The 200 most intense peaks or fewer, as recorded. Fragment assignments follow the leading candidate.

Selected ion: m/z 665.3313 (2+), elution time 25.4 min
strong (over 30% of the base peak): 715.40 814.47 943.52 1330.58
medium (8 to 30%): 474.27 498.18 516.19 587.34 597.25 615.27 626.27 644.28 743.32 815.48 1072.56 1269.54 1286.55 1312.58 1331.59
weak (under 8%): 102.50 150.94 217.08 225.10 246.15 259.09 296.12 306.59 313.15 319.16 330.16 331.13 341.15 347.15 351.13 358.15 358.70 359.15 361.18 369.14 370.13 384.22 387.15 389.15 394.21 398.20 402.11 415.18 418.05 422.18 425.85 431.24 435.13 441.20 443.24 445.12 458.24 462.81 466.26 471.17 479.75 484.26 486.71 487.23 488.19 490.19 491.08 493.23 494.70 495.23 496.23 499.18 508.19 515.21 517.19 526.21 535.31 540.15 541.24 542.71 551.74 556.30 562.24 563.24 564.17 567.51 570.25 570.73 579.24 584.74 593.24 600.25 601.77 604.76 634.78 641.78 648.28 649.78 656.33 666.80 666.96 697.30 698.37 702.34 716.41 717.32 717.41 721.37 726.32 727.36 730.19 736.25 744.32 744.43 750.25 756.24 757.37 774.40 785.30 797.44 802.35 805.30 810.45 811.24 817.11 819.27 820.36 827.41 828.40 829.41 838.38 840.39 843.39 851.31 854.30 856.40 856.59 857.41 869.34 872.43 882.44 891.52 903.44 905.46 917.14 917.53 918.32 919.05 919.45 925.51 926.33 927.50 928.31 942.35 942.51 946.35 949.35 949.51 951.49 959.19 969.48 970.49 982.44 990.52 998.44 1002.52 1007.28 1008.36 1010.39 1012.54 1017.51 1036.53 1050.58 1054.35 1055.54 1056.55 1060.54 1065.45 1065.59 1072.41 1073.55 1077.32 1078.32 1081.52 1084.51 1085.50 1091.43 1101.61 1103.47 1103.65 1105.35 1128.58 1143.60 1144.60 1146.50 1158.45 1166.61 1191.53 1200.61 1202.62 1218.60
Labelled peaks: 246.15 [y2 +AR] | 361.18 [y3 +D] | 474.27 [y4 +L] | 587.34 [y5 +I] | 715.40 [y6 +Q] | 814.47 [y7 +V] | 943.52 [y8 +E] | 1072.56 [y9 +E] | 1143.60 [y10 +A] | 1200.61 [y11 +G] | 387.15 [b4] | 516.19 [b5 +E] | 615.27 [b6 +V] | 743.32 [b7 +Q] | 856.40 [b8 +I] | 969.48 [b9 +L] | 1084.51 [b10 +D] | 698.37 [y6-NH3] | 797.44 [y7-NH3] | 925.51 [y8-H2O] | 1055.54 [y9-NH3] | 369.14 [b4-H2O] | 498.18 [b5-H2O] | 597.25 [b6-H2O] | 838.38 [b8-H2O] | 951.49 [b9-H2O] | 656.33 [parent-H2O²⁺] | 259.09 [int. EE] | 517.19 [b5 iso1] | 716.41 [y6 iso1] | 717.41 [y6 iso2] | 744.32 [b7 iso1] | 815.48 [y7 iso1] | 970.49 [b9 iso1] | 1056.55 [y9-NH3 iso1] | 1144.60 [y10 iso1]
Assignment: EGAEEVQILDAR
Conf.: secure, 99%
Alternatives: n/a
Modifications: none; Chemical formula: C55H92N16O22; Calculated mass: 1328.6572 Da; Matched intensity: 45%; Bond coverage: 10 of 11; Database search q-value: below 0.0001; From protein: Rhodanese domain-containing protein (PDIGIT_LOCUS10903, A0A9W4XN83); Location: 216-227; Protein's organism: Periconia digitata; Observed mass: 1328.648 Da; Order taken from the database: A11-R12

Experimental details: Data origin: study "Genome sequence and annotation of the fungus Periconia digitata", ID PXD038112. The sample under study is from Periconia digitata. Experimental condition: strain: Y3 (CNCM I-4278); material: mycelium. The digestion used trypsin. Recorded on timsTOF Pro.